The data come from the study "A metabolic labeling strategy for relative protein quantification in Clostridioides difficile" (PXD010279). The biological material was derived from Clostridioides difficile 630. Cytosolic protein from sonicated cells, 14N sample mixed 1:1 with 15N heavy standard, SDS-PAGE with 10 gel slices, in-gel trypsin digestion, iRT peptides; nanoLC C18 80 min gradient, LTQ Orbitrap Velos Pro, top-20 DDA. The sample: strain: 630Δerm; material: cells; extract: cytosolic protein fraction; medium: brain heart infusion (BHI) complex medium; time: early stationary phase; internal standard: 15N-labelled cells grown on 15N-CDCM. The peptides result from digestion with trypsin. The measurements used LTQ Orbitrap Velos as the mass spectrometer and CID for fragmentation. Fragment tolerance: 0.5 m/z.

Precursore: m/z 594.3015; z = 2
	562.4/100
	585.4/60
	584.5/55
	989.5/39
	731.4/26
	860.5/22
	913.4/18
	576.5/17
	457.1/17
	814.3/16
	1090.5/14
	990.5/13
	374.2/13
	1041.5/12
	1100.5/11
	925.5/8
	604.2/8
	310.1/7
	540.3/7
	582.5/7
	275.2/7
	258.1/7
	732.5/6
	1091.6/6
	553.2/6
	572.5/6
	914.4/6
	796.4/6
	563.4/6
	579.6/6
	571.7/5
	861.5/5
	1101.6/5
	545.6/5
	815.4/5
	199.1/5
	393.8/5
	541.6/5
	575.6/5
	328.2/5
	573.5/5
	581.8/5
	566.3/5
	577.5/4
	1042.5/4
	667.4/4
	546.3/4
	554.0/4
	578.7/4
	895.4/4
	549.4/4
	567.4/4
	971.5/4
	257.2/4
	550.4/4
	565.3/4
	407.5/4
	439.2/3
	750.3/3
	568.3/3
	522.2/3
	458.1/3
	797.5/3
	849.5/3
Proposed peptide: PTEEM[+15.9949]PIVQK
Match confidence: 0.99
Mods: oxidation on M5; Precursor error: -1.6 ppm; Intensity explained: 61%; Bonds covered: 8 of 9; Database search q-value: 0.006; Organism: Clostridioides difficile; Precursor neutral mass: 1186.588 Da; Peptide ends: one end was not made by the enzyme; Order taken from the database: P6-I7
Fragment matches:
	562.4/100 unknown
	585.4/60 prec-H2O^2
	584.5/55 y5
	989.5/39 y8
	731.4/26 y6
	860.5/22 y7
	913.4/18 b8
	576.5/17 unknown
	457.1/17 b4
	814.3/16 b7
	1090.5/14 y9
	990.5/13 y8+i
	374.2/13 y3
	1041.5/12 b9
	1100.5/11 unknown
	925.5/8 unknown
	604.2/8 b5
	310.1/7 b3-H2O
	540.3/7 unknown
	582.5/7 unknown
	275.2/7 y2
	258.1/7 y2-NH3
	732.5/6 y6+i
	1091.6/6 y9+i
	553.2/6 unknown
	572.5/6 unknown
	914.4/6 b8+i
	796.4/6 b7-H2O
	563.4/6 unknown
	579.6/6 unknown
	571.7/5 unknown
	861.5/5 y7+i
	1101.6/5 unknown
	545.6/5 unknown
	815.4/5 b7+i
	199.1/5 b2
	393.8/5 unknown
	541.6/5 unknown
	575.6/5 unknown
	328.2/5 b3
	573.5/5 unknown
	581.8/5 unknown
	566.3/5 y5-H2O
	577.5/4 unknown
	1042.5/4 b9+i
	667.4/4 unknown
	546.3/4 unknown
	554.0/4 unknown
	578.7/4 unknown
	895.4/4 b8-H2O
	549.4/4 unknown
	567.4/4 unknown
	971.5/4 y8-H2O
	257.2/4 y2-H2O
	550.4/4 unknown
	565.3/4 unknown
	407.5/4 unknown
	439.2/3 b4-H2O
	750.3/3 unknown
	568.3/3 unknown
	522.2/3 unknown
	458.1/3 b4+i
	797.5/3 b7-H2O+i
	849.5/3 unknown